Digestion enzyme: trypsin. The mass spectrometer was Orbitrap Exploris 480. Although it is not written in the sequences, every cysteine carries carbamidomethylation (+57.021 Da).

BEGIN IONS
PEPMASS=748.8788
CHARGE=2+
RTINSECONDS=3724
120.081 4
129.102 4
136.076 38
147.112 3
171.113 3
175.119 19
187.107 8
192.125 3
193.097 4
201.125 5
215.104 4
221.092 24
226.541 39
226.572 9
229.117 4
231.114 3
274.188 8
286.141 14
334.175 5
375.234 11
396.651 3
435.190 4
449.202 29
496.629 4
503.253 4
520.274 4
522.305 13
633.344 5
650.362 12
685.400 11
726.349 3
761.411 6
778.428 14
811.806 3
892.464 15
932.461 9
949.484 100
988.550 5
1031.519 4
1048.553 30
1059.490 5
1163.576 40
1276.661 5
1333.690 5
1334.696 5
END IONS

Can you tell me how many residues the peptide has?
Its length is 13 residues.

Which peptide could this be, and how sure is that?
YGLDVGNQQFTVR (99%)

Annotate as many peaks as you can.
175.119 y1, 274.188 y2, 375.234 y3, 522.305 y4, 650.362 y5, 778.428 y6, 892.464 y7, 949.484 y8, 1048.553 y9, 1163.576 y10, 1276.661 y11, 1333.690 y12, 221.092 b2, 334.175 b3, 449.202 b4, 633.344 y5-NH3, 932.461 y8-NH3, 1031.519 y9-NH3, 193.097 a2, 171.113 int GL, 187.107 int DV-CO, 201.125 int TV, 215.104 int DV, 229.117 int LD, 286.141 int GLD, 120.081 Imm-F, 136.076 Imm-Y, 1334.696 y12 iso1

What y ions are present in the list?
y1, y2, y3, y4, y5, y6, y7, y8, y9, y10, y11 and y12.

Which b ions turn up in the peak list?
b2, b3 and b4.

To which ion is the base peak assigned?
Assignment for m/z 949.484: y8, i.e. the last 8 residues (GNQQFTVR), charge 1+.